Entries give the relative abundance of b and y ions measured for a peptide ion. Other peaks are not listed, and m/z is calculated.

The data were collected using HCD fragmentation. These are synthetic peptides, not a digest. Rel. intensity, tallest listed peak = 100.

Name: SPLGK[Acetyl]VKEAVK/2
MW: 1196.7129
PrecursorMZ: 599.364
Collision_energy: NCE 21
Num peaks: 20
147.113 64 y1+
185.092 11 b2+
246.181 8 y2+
298.176 9 b3+
317.218 22 y3+
446.261 25 y4+
450.779 22 y8++
476.777 18 b9++
507.321 54 y9++
525.303 20 b5+
526.311 39 b10++
555.848 52 y10++
574.356 22 y5+
624.372 28 b6+
673.424 27 y6+
881.509 22 b8+
900.551 65 y8+
952.546 24 b9+
1013.635 26 y9+
1051.615 100 b10+

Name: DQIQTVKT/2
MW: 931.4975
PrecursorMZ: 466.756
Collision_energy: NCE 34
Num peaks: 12
120.066 24 y1+
244.093 100 b2+
248.160 48 y2+
347.229 8 y3+
357.177 9 b3+
407.227 1 b7++
448.277 17 y4+
485.235 2 b4+
576.335 16 y5+
586.283 2 b5+
689.419 27 y6+
817.478 2 y7+

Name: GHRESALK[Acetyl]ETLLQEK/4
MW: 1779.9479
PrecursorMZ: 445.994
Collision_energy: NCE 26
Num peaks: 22
147.113 9 y1+
259.153 8 y4++
276.155 16 y2+
307.835 5 b8+++
315.695 4 y5++
319.654 8 b6++
350.849 7 b9+++
351.189 4 b3+
376.196 22 b7++
384.532 24 b10+++
404.214 18 y3+
461.249 72 b8++
517.298 100 y4+
525.770 38 b9++
576.294 30 b10++
630.382 38 y5+
632.836 5 b11++
638.300 12 b6+
731.430 17 y6+
751.385 19 b7+
860.472 4 y7+
921.490 4 b8+

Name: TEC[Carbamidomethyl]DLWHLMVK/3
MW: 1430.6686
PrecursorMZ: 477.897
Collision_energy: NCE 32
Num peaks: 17
147.113 100 y1+
231.098 49 b2+
246.181 40 y2+
314.186 12 y5++
377.222 34 y3+
407.226 19 y6++
463.768 13 y7++
490.306 44 y4+
506.155 6 b4+
521.281 19 y8++
601.296 44 y9++
627.365 66 y5+
665.818 12 y10++
813.444 50 y6+
926.528 18 y7+
1041.555 14 y8+
1055.462 13 b8+

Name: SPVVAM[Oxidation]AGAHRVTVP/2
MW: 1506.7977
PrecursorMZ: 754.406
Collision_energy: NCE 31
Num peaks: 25
116.071 17 y1+
185.092 26 b2+
215.139 12 y2+
284.160 86 b3+
383.229 43 b4+
454.266 28 b5+
547.282 39 b11++
563.295 8 y11++
571.356 13 y5+
596.816 30 b12++
601.301 11 b6+
612.830 11 y12++
647.340 100 b13++
672.339 6 b7+
696.874 92 b14++
708.415 16 y6+
710.890 5 y14++
779.452 10 y7+
836.474 41 y8+
907.511 37 y9+
937.456 5 b10+
1054.546 29 y10+
1125.583 55 y11+
1224.652 19 y12+
1323.720 6 y13+

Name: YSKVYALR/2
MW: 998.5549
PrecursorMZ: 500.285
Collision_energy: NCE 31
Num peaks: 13
175.119 18 y1+
251.103 10 b2+
288.203 3 y2+
359.240 13 y3+
375.237 40 y6++
379.198 7 b3+
418.753 32 y7++
478.266 18 b4+
522.303 93 y4+
621.372 100 y5+
641.329 1 b5+
749.467 34 y6+
836.499 27 y7+

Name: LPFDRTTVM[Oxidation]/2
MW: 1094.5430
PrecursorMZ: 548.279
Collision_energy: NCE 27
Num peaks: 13
166.053 20 y1+
211.144 7 b2+
265.122 4 y2+
416.222 1 b7++
443.210 2 y7++
465.756 1 b8++
491.737 100 y8++
623.318 2 y5+
738.345 9 y6+
831.436 3 b7+
885.413 32 y7+
930.504 13 b8+
982.466 17 y8+

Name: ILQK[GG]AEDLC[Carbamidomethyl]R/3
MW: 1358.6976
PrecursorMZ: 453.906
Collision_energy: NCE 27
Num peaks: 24
175.119 14 y1+
224.620 3 y3++
227.175 47 b2+
282.134 2 y4++
299.190 4 b4++
334.708 1 b5++
335.150 41 y2+
346.655 1 y5++
355.234 10 b3+
382.174 2 y6++
399.229 2 b6++
448.234 55 y3+
456.743 1 b7++
503.243 43 y7++
563.261 100 y4+
567.272 51 y8++
597.372 3 b4+
623.814 73 y9++
668.409 5 b5+
692.303 70 y5+
763.340 70 y6+
797.452 1 b6+
912.479 2 b7+
1005.478 19 y7+